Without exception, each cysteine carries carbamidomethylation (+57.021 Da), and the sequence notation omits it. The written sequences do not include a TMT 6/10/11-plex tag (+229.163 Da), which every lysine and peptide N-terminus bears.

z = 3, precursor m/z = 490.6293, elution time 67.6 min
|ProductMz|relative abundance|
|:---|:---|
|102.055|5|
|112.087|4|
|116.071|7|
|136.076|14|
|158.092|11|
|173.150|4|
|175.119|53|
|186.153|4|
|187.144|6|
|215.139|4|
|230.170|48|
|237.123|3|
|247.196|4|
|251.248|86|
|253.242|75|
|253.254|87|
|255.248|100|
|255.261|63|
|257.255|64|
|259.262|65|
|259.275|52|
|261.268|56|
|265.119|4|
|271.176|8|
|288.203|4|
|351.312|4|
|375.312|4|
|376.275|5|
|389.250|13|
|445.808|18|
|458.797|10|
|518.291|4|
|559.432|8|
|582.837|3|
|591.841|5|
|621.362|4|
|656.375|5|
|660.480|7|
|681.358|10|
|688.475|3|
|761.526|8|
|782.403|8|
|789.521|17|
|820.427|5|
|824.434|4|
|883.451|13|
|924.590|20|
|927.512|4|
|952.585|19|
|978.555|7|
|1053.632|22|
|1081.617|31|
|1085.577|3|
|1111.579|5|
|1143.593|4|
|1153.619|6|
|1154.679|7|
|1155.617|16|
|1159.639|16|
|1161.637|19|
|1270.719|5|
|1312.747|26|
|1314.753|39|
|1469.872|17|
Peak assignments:
m/z 102.055: immonium E
m/z 112.087: immonium R-NH3
m/z 136.076: immonium Y
m/z 158.092: y1-NH3
m/z 175.119: y1
m/z 230.170: whole tag
m/z 271.176: y2-NH3
m/z 288.203: y2
m/z 389.250: y3
m/z 518.291: y4
m/z 559.432: a1
m/z 582.837: b6-H2O²⁺
m/z 591.841: b6²⁺
m/z 660.480: a2
m/z 681.358: y5
m/z 688.475: b2
m/z 761.526: a3
m/z 782.403: y6
m/z 789.521: b3
m/z 883.451: y7
m/z 924.590: a4
m/z 952.585: b4
m/z 1469.872: p
Leading candidate: KTTYETLR
ID confidence: 99%
Mods: only the fixed ones
Elemental formula: C60[13C]8H114N14[15N]2O19
Theoretical neutral mass: 1468.8655 Da
Bond coverage: 7 of 7
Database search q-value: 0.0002
Protein match: Protocadherin Fat 4 (MGAL_10B063064, A0A8B6DLH2)
Residues: 249-256
Taxon: Mytilus galloprovincialis
Stretches of unproven order: none

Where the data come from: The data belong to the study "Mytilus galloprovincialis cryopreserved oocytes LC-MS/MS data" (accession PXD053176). Source organism: Mytilus galloprovincialis. Sample details: material: oocytes; multiplexed conditions: seawater control, DMSO 1.5 M, ethylene glycol 1.5 M, each cryoprotectant with flash freezing or monitored slow freezing; fraction: 5. Proteins were proteolysed with trypsin. Source instrument: LTQ Orbitrap Elite.